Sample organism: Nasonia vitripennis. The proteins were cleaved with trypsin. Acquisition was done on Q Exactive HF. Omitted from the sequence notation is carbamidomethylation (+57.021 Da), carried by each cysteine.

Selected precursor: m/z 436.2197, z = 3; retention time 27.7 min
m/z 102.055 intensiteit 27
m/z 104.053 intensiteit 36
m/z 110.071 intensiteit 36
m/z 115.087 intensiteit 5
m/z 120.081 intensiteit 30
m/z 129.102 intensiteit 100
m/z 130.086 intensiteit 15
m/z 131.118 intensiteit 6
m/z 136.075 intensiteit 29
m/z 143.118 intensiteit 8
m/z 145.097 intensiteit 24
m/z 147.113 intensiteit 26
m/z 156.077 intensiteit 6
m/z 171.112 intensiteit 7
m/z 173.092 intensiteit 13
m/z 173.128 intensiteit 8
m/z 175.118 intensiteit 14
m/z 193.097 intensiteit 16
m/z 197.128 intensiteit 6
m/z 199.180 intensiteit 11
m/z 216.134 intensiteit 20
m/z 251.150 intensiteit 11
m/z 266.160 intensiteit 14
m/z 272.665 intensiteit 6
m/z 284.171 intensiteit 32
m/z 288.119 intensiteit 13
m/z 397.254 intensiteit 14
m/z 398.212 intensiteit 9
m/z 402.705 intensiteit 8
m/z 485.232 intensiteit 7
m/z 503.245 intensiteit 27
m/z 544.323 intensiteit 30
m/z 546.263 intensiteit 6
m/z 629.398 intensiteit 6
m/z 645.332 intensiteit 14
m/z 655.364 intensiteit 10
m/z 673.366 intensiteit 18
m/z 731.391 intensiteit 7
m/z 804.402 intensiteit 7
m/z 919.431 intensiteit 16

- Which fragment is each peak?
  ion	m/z
y1-H2O	129.102
imm. H	110.071
imm. M	104.053
y2	284.171
y4	544.323
imm. F	120.081
b5	503.245
imm. E	102.055
y1	147.113
int TA-CO	145.097
b2	216.134
y5	673.366
y7	919.431
y1-NH3	130.086
y2-H2O	266.160
y3	397.254
int TAD	288.119
int TA	173.092
int LH	251.150
y6^2+	402.705
y6	804.402
b5-H2O	485.232
y9^2+	546.263
y4^2+	272.665

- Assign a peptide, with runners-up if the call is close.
  SKTADMEFLHK (0.99)

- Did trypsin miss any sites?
  Cleavage did not occur after K2; the total is 1.